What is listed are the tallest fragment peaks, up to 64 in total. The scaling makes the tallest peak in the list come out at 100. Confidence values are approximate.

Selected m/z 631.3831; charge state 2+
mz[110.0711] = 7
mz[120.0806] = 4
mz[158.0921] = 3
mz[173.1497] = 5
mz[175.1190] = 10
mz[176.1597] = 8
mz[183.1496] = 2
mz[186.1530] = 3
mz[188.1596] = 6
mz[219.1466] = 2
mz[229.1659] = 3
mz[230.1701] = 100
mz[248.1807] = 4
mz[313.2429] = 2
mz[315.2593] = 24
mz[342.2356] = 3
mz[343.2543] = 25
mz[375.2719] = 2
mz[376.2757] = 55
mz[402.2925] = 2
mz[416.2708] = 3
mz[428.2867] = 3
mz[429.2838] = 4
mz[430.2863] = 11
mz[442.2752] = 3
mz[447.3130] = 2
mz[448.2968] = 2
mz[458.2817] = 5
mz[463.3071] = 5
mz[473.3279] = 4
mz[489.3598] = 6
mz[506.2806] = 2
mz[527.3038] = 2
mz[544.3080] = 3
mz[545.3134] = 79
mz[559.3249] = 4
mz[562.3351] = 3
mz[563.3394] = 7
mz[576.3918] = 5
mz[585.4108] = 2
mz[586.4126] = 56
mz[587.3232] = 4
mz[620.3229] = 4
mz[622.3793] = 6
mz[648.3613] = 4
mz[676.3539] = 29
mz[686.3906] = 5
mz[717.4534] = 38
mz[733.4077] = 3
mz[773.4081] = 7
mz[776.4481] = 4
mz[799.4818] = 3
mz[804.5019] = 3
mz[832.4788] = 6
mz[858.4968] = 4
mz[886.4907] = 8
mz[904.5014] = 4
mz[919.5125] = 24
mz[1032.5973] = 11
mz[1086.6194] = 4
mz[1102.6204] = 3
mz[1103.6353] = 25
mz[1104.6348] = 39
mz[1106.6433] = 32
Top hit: [TMT6plex]-LSDMPLK[TMT6plex] (confidence 0.99)
Modifications: a TMT 6/10/11-plex tag on the N-terminus and a TMT 6/10/11-plex tag on K7 | Theoretical neutral mass: 1260.7517 Da | Neutral mass: 1260.752 Da | Order not fixed by the main ion series: none
Peak assignments: intact tag at 230.1701 | a(1)+ at 315.2593 | b(1)+ at 343.2543 | y(1)+ at 376.2757 | a(2)+ at 402.2925 | b(2)+ at 430.2863 | y(2)+ at 489.3598 | b(3)-H2O+ at 527.3038 | b(3)+ at 545.3134 | y(3)+ at 586.4126 | precursor-H2O++ at 622.3793 | a(4)+ at 648.3613 | b(4)+ at 676.3539 | y(4)+ at 717.4534 | b(5)+ at 773.4081 | y(5)+ at 832.4788 | a(6)+ at 858.4968 | b(6)+ at 886.4907 | y(6)+ at 919.5125

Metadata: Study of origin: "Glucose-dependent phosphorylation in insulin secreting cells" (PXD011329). The material is from Rattus norvegicus. Proteins were cut into peptides with trypsin. MS/MS acquired on LTQ Orbitrap Elite.